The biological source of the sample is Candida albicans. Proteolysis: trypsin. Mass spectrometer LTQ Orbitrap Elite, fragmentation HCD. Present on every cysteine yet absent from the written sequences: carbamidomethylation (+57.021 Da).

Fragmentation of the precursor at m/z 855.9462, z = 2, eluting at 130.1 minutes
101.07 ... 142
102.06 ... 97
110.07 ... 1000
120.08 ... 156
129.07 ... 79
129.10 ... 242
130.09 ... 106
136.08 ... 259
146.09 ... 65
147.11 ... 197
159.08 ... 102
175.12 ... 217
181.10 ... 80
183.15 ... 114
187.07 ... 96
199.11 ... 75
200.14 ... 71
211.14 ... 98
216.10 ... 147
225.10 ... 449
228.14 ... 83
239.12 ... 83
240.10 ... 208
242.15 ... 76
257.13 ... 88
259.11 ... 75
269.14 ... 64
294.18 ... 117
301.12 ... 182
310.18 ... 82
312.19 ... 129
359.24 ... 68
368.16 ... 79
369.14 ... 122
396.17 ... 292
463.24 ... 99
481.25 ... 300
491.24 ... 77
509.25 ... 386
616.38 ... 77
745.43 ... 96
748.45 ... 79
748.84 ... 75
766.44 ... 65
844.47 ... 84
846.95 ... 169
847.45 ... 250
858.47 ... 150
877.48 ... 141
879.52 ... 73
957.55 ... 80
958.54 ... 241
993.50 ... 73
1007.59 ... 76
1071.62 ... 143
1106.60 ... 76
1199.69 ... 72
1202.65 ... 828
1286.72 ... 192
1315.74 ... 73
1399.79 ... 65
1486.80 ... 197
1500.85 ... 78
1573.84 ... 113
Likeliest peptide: HSGNIPLDEIFEIAR 99%
Elemental formula: C76H119N21O24; Theoretical neutral mass: 1709.8737 Da; Precursor mass error: +2.4 ppm; Matched intensity: 53%; Cleavages seen: 7 of 14; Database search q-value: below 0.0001; Protein: Large ribosomal subunit protein uL11 (RPL12, Q5AJF7)
Explained peaks: 102.06 immonium E, 110.07 immonium H, 120.08 immonium F, 175.12 y1, 183.15 int IP-CO, 200.14 int NI-CO, 211.14 int IP, 225.10 b2, 228.14 int NI, 259.11 int SGN, 359.24 y3, 396.17 b4, 481.25 a5, 491.24 b5-H2O, 509.25 b5, 846.95 p-H2O++, 847.45 p-H2O++ isotope, 877.48 y7, 1202.65 y10, 1315.74 y11, 1486.80 y13, 1573.84 y14